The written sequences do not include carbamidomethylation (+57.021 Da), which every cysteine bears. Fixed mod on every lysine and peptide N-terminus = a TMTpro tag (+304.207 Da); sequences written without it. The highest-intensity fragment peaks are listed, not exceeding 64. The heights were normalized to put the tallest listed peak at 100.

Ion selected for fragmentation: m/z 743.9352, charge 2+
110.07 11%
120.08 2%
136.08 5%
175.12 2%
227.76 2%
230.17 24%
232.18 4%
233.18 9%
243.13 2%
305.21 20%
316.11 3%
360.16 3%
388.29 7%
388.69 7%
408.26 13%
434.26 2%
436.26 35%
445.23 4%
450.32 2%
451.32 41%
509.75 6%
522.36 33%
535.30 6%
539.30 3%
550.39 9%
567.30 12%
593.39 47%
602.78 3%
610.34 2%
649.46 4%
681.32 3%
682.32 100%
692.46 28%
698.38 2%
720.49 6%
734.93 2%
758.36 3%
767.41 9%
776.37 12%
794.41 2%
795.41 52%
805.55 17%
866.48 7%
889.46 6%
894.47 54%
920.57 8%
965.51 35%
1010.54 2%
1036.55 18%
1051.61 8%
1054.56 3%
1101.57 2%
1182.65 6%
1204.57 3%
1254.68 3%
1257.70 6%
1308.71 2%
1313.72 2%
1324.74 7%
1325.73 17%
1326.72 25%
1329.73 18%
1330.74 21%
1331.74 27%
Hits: {"MMDIVAAK": "firm"}
Modifications: only the fixed ones; Formula: C53[13C]14H117N11[15N]4O17S2; Precursor error: +0.9 ppm; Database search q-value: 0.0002; Precursor neutral mass: 1485.856 Da
Peak labels: intact tag 305.21 | MDI internal 360.16 | a1+ 408.26 | b1+ 436.26 | y1+ 451.32 | y2+ 522.36 | a2+ 539.30 | b2+ 567.30 | y3+ 593.39 | b3+ 682.32 | y4+ 692.46 | precursor-H2O++ 734.93 | a4+ 767.41 | b4+ 795.41 | y5+ 805.55 | a5+ 866.48 | b5+ 894.47 | y6+ 920.57 | b6+ 965.51 | b7+ 1036.55 | y7+ 1051.61

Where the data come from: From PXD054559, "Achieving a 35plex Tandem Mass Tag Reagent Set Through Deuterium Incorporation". The analysed material came from Homo sapiens. Sample conditions: material: cells. Protein cleavage by trypsin. Fragmentation = HCD.